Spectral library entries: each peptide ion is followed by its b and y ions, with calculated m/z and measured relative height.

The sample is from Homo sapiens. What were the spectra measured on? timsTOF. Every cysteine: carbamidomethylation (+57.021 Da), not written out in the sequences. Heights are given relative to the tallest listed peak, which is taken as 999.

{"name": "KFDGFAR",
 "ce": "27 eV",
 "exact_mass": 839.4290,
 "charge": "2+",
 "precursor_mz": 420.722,
 "ions": [[276.171, 128, "b2"], [393.224, 137, "y3"], [450.246, 761, "y4"], [565.273, 645, "y5"], [595.287, 134, "b5"], [666.325, 140, "b6"], [712.341, 999, "y6"]]}

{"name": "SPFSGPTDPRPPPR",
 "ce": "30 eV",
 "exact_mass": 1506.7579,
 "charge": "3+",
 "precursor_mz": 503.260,
 "ions": [[272.172, 262, "y2"], [360.219, 999, "y6(2+)"], [369.224, 269, "y3"], [419.193, 317, "b4"], [466.277, 343, "y4"], [476.214, 347, "b5"], [516.783, 376, "y9(2+)"], [545.294, 487, "y10(2+)"], [570.278, 217, "b11(2+)"], [588.810, 461, "y11(2+)"], [662.344, 269, "y12(2+)"], [710.870, 262, "y13(2+)"], [719.431, 247, "y6"], [789.341, 335, "b8"]]}

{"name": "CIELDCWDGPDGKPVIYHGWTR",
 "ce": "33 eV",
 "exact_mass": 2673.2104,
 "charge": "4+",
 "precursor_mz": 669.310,
 "ions": [[274.122, 652, "b2"], [403.165, 767, "b3"], [410.198, 992, "y6(2+)"], [466.741, 739, "y7(2+)"], [519.267, 630, "y4"], [564.801, 666, "y9(2+)"], [628.849, 984, "y10(2+)"], [656.326, 594, "y5"], [657.359, 927, "y11(2+)"], [763.399, 869, "y13(2+)"], [791.910, 688, "y14(2+)"], [819.390, 232, "y6"], [849.423, 724, "y15(2+)"], [942.463, 739, "y16(2+)"], [1031.542, 456, "y8"], [1128.595, 500, "y9"], [1136.534, 999, "y19(2+)"]]}

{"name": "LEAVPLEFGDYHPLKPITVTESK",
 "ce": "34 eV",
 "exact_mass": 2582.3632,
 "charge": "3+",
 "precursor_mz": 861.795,
 "ions": [[314.171, 772, "b3"], [413.239, 625, "b4"], [510.292, 260, "b5"], [606.864, 449, "y11(2+)"], [623.376, 336, "b6"], [675.393, 269, "y12(2+)"], [752.419, 252, "b7"], [756.925, 357, "y13(2+)"], [814.438, 243, "y14(2+)"], [874.488, 395, "y8"], [916.483, 562, "y16(2+)"], [1037.546, 378, "y18(2+)"], [1086.073, 999, "y19(2+)"], [1135.607, 558, "y20(2+)"], [1171.126, 390, "y21(2+)"], [1212.720, 218, "y11"]]}

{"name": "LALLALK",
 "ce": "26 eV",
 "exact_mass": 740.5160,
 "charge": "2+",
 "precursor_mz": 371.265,
 "ions": [[260.197, 724, "y2"], [298.213, 642, "b3"], [331.234, 999, "y3"], [411.297, 483, "b4"], [444.318, 724, "y4"], [482.334, 333, "b5"], [557.402, 478, "y5"], [628.439, 400, "y6"]]}

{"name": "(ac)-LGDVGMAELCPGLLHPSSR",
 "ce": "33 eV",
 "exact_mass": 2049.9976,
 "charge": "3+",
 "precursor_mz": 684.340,
 "ions": [[328.150, 579, "b3"], [349.183, 221, "y3"], [427.219, 337, "b4"], [433.746, 346, "y8(2+)"], [446.236, 661, "y4"], [482.272, 644, "y9(2+)"], [484.240, 316, "b5"], [562.287, 420, "y10(2+)"], [583.295, 333, "y5"], [615.281, 311, "b6"], [618.830, 372, "y11(2+)"], [683.351, 355, "y12(2+)"], [686.318, 277, "b7"], [696.379, 999, "y6"], [718.869, 658, "y13(2+)"], [784.390, 333, "y14(2+)"], [809.463, 437, "y7"], [812.900, 151, "y15(2+)"], [815.360, 311, "b8"], [862.435, 744, "y16(2+)"], [866.484, 208, "y8"], [919.948, 298, "y17(2+)"], [948.459, 484, "y18(2+)"], [963.537, 441, "y9"], [1088.475, 138, "b10"], [1123.568, 156, "y10"], [1236.652, 234, "y11"]]}

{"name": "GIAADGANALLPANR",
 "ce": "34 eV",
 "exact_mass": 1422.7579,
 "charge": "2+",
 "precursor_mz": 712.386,
 "ions": [[428.214, 336, "b5"], [457.252, 999, "y4"], [556.273, 124, "b7"], [570.336, 274, "y5"], [670.315, 238, "b8"], [683.420, 552, "y6"], [741.353, 114, "b9"], [754.457, 287, "y7"], [854.437, 264, "b10"], [868.500, 232, "y8"], [939.537, 186, "y9"], [967.521, 258, "b11"], [996.559, 215, "y10"], [1111.585, 199, "y11"], [1182.623, 144, "y12"], [1253.660, 353, "y13"]]}

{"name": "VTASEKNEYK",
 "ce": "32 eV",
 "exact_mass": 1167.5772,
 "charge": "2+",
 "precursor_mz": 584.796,
 "ions": [[310.176, 624, "y2"], [359.193, 999, "b4"], [681.357, 442, "y5"], [859.416, 346, "b8"], [897.431, 375, "y7"], [968.468, 327, "y8"], [1022.479, 403, "b9"], [1069.516, 317, "y9"]]}

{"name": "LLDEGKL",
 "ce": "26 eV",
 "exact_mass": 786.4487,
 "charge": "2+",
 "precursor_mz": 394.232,
 "ions": [[227.175, 241, "b2"], [260.197, 413, "y2"], [317.218, 348, "y3"], [342.202, 181, "b3"], [446.261, 252, "y4"], [561.288, 999, "y5"], [656.361, 107, "b6"], [674.372, 747, "y6"]]}

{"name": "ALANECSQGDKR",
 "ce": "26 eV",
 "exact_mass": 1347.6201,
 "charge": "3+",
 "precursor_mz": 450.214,
 "ions": [[303.214, 210, "y2"], [418.241, 210, "y3"], [425.695, 630, "y7(2+)"], [475.262, 961, "y4"], [490.217, 821, "y8(2+)"], [547.238, 235, "y9(2+)"], [582.757, 999, "y10(2+)"], [603.321, 331, "y5"], [690.353, 579, "y6"], [850.384, 382, "y7"], [979.426, 293, "y8"]]}

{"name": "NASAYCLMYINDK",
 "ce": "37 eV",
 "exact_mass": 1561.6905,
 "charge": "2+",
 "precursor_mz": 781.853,
 "ions": [[376.183, 719, "y3"], [489.267, 804, "y4"], [507.220, 999, "b5"], [652.330, 652, "y5"], [1074.438, 237, "b9"], [1187.522, 517, "b10"], [1219.549, 610, "y9"], [1290.586, 372, "y10"]]}

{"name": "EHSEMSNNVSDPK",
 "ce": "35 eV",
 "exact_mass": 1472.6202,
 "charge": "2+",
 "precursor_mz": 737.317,
 "ions": [[244.166, 999, "y2"], [267.109, 546, "b2"], [354.141, 346, "b3"], [359.193, 266, "y3"], [446.225, 138, "y4"], [483.183, 488, "b4"], [614.224, 475, "b5"], [659.336, 186, "y6"], [701.256, 329, "b6"], [773.379, 275, "y7"], [815.299, 173, "b7"], [860.411, 311, "y8"], [929.342, 293, "b8"], [991.451, 342, "y9"], [1028.410, 178, "b9"], [1120.494, 364, "y10"], [1207.526, 533, "y11"], [1230.469, 266, "b11"]]}

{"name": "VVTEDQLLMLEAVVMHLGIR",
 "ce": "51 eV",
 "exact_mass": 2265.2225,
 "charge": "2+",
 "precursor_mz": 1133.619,
 "ions": [[288.203, 820, "y2"], [345.224, 814, "y3"], [458.309, 728, "y4"], [544.261, 385, "b5"], [595.367, 642, "y5"], [672.320, 999, "b6"], [726.408, 542, "y6"], [785.404, 699, "b7"], [825.476, 742, "y7"], [898.488, 699, "b8"], [924.545, 392, "y8"], [995.582, 414, "y9"], [1029.529, 235, "b9"], [1124.625, 428, "y10"], [1142.613, 364, "b10"], [1237.708, 507, "y11"], [1271.655, 243, "b11"], [1342.692, 257, "b12"], [1368.749, 250, "y12"], [1481.833, 235, "y13"]]}